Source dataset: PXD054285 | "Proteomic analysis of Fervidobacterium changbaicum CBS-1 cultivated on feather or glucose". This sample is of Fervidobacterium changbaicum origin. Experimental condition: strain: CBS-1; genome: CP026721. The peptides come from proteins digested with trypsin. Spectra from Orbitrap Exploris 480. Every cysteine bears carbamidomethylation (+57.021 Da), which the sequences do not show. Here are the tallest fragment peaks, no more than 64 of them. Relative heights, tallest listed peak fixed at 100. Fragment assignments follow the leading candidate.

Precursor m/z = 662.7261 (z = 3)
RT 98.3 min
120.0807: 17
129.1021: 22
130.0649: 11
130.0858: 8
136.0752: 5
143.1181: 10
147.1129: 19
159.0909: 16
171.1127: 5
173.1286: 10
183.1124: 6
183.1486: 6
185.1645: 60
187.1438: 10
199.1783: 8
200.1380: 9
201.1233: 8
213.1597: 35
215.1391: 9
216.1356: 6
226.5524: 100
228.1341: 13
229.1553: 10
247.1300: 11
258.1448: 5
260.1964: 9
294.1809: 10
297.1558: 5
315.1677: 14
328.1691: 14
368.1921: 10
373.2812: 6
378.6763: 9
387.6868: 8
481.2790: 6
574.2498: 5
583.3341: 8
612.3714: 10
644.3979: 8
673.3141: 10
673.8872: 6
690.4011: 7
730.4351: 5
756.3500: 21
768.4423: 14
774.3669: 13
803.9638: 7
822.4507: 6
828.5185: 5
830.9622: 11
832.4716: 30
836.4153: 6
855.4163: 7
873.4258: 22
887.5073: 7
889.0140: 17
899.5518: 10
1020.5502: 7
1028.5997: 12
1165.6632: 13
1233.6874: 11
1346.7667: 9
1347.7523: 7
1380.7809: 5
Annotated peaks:
y1+: 147.1129
y2+: 294.1809
y10+: 1233.6874
y11+: 1346.7667
y11++: 673.8872
y12++: 730.4351
y14++: 830.9622
y15++: 887.5073
b2+: 213.1597
y1-H2O+: 129.1021
y1-NH3+: 130.0858
y14-NH3++: 822.4507
a2+: 185.1645
LNS-H2O internal: 297.1558
LNS internal: 315.1677
F immonium: 120.0807
Call: VLLNSLLNDQKVIELFK, fairly high, 90%
PTMs: none; Elemental formula: C92H156N22O26; Calculated mass: 1985.1561 Da; Mass error: +0.2 ppm; Explained intensity: 30%; Backbone bonds with an ion: 7 of 16; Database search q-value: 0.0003; Residues the ladder does not order: V1-L2, N4-S5, N8-L15